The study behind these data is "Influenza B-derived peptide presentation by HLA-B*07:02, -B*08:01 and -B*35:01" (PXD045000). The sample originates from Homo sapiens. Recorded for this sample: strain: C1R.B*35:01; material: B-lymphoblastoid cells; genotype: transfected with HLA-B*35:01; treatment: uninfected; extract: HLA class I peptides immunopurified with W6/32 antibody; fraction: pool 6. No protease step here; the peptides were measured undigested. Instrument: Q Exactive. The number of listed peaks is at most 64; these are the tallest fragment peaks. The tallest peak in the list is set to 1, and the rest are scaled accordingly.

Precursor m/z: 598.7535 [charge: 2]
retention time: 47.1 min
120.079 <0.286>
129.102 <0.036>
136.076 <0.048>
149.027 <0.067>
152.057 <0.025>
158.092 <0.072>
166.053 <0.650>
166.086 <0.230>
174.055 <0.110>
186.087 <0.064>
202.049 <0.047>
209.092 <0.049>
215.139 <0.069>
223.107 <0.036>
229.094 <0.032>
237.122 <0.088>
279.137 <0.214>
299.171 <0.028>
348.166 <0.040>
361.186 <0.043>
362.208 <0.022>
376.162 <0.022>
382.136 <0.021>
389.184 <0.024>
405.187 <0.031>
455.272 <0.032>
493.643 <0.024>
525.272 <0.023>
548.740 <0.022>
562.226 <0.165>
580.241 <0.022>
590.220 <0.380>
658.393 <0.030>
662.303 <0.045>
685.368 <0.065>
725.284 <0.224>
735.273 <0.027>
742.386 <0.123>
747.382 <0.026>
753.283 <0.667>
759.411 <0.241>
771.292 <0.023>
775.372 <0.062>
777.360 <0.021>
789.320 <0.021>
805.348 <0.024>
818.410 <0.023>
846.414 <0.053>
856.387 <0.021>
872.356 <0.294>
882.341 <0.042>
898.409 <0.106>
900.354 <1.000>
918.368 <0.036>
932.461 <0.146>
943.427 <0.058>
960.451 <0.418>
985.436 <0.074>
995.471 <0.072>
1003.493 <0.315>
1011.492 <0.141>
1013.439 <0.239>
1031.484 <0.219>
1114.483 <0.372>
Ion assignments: 166.053: y1 +M(ox) | 279.137: y2 +L | 771.292: b6 | 918.368: b7 +F | 215.139: y2-CH4SO | 362.208: y3-CH4SO | 525.272: y4-CH4SO | 777.360: y6-CH4SO | 209.092: b2-H2O | 590.220: b5-H2O | 753.283: b6-H2O | 900.354: b7-H2O | 1013.439: b8-H2O | 382.136: int EDH | 789.320: int PEDHYF | 120.079: imm F | 136.076: imm Y
Likeliest peptide: EPEDHYFLM(ox)
Probability: 0.90
Mods: oxidation on M9
Calculated monoisotopic mass: 1195.4856 Da
Precursor error: +5.7 ppm
Explained intensity: 46%
Bond coverage: 3 of 8
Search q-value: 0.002
Source protein: Actin-related protein 3B (ACTR3B, Q9P1U1)
Location: 104-112
Protein's organism: Homo sapiens
Observed mass: 1195.492 Da